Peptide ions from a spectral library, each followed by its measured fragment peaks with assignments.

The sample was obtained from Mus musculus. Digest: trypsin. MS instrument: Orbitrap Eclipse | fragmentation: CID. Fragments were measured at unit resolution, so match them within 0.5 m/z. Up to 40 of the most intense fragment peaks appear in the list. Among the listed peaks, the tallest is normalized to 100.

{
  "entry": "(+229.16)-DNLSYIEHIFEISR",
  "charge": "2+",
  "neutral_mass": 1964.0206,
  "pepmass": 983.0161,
  "mz": [1810.67, 1809.56, 1808.61, 1807.63, 1620.84, 1590.85, 1506.74, 1393.74, 1314.65, 1306.62, 1201.60, 1143.47, 1064.44, 1040.84, 1030.48, 974.15, 965.07, 962.27, 961.29, 955.85, 952.73, 947.46, 935.45, 931.47, 901.37, 852.29, 822.43, 804.38, 795.88, 764.36, 731.41, 659.24, 657.77, 651.37, 601.36, 572.33, 544.31, 459.16, 375.26, 345.16],
  "rel": [24, 19, 14, 22, 46, 22, 18, 79, 26, 44, 38, 41, 80, 14, 50, 43, 35, 25, 100, 16, 28, 16, 43, 20, 79, 17, 49, 17, 51, 18, 17, 28, 22, 31, 36, 29, 23, 24, 13, 18],
  "assignment": ["", "", "", "", "y13", "b11", "y12", "y11", "b9", "y10", "b8", "y9", "b7", "", "y8", "p-H2O++", "", "", "", "", "", "", "b6", "", "y7", "", "b5", "b5-H2O", "b11++", "y6", "b10++", "b4", "b9++", "y5", "b8++", "b3", "a3", "b2", "y3", "b1"]
}
How sure: very strong

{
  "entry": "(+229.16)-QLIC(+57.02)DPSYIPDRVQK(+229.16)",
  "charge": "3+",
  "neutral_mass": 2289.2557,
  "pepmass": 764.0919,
  "mz": [1068.89, 1067.32, 981.09, 971.53, 967.45, 955.56, 954.39, 911.02, 861.37, 860.38, 859.33, 854.30, 755.33, 752.36, 750.00, 747.44, 746.35, 744.29, 743.30, 742.40, 732.39, 721.38, 718.21, 716.72, 715.83, 708.21, 707.51, 622.38, 603.31, 585.35, 584.38, 574.37, 486.34, 475.27, 471.21, 380.39, 376.21, 358.30],
  "rel": [6, 9, 1, 2, 6, 1, 1, 3, 4, 16, 29, 4, 2, 1, 1, 9, 2, 2, 2, 1, 2, 10, 1, 100, 1, 2, 2, 2, 1, 1, 3, 1, 1, 1, 2, 5, 3, 2],
  "assignment": ["", "", "", "y6", "", "", "", "", "", "b5 isotope", "b5", "", "", "", "", "", "", "", "", "", "", "", "", "y10++", "", "", "", "", "", "", "b3", "", "", "", "b2", "y4++", "y1", ""]
}
How sure: very strong